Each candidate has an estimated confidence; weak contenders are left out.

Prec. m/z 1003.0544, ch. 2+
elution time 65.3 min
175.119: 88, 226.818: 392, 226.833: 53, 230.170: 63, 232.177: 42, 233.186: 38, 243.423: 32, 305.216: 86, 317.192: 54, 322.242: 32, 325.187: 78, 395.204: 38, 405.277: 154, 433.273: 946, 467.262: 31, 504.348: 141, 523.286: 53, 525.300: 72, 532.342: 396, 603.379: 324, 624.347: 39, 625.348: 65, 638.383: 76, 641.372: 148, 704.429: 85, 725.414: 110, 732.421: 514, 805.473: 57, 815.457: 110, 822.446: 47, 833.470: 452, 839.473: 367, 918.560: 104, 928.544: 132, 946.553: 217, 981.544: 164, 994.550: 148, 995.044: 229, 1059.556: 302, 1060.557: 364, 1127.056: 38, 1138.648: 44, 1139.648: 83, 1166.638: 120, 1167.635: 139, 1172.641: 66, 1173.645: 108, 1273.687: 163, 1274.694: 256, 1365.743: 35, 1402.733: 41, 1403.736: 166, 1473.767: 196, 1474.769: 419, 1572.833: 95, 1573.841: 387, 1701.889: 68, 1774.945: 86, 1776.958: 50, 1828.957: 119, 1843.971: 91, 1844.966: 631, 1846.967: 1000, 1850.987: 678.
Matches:
- [+304.2071]-QVAETIGYPTPNLAAR 99%
Formula: C83[13C]7H146N22[15N]2O27
Monoisotopic mass: 2004.0965 Da
Share of listed intensity explained: 55%
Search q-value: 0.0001
Precursor neutral mass: 2004.094 Da
Residues the ladder does not order: G7-Y8, P9-T10, P11-L13
Peak assignments: 175.119 (y1), 305.216 (tag ion), 317.192 (y3), 325.187 (int. PNL), 405.277 (a1), 433.273 (b1), 467.262 (int. PNLAA), 504.348 (a2), 523.286 (int. PTPNL), 532.342 (b2), 603.379 (b3), 624.347 (y6-NH3), 641.372 (y6), 704.429 (a4), 732.421 (b4), 805.473 (a5), 815.457 (b5-H2O), 822.446 (y8-NH3), 833.470 (b5), 839.473 (y8), 918.560 (a6), 928.544 (b6-H2O), 946.553 (b6), 994.550 (prec-NH3 2+), 995.044 (prec-NH3 2+ iso1), 1059.556 (y10), 1060.557 (y10 iso1), 1138.648 (a8), 1166.638 (b8), 1167.635 (b8 iso1), 1172.641 (y11), 1273.687 (y12), 1402.733 (y13), 1473.767 (y14), 1572.833 (y15)

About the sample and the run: Enzyme: trypsin. MS used: Orbitrap Fusion Lumos.